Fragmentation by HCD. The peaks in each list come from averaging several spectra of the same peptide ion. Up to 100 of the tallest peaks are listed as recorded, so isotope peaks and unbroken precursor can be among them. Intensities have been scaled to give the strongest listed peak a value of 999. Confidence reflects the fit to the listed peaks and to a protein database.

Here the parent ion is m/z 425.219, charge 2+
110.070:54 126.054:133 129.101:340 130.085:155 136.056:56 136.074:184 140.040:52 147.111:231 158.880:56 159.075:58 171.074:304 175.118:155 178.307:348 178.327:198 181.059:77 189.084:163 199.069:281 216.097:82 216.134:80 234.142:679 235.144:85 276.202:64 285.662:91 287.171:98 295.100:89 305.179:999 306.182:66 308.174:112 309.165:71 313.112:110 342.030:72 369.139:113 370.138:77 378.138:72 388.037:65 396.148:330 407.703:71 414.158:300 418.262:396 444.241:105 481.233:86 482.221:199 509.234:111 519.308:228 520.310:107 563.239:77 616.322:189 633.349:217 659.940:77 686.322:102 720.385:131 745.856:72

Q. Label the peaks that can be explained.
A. y1 +K (147.111), y2 +S (234.142), y3 +A (305.179), y4 +L (418.262), y5 +T (519.308), y6 +N (633.349), y7 +S (720.385), y1-H2O (129.101), y1-NH3 (130.085), y2-H2O (216.134), y3-H2O (287.171), y6-NH3 (616.322), y6-H2O^2 (308.174), b2-H2O (199.069), b3-H2O (313.112), b4-H2O (414.158), a2 (189.084), int. AS (159.075), int. NT (216.097), y2 M+1 (235.144), y3 M+1 (306.182), y5 M+1 (520.310)

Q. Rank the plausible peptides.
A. ESNTLASK [near certain]

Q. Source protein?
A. Endoribonuclease YicC (yicC, P23839), residues 252 to 259.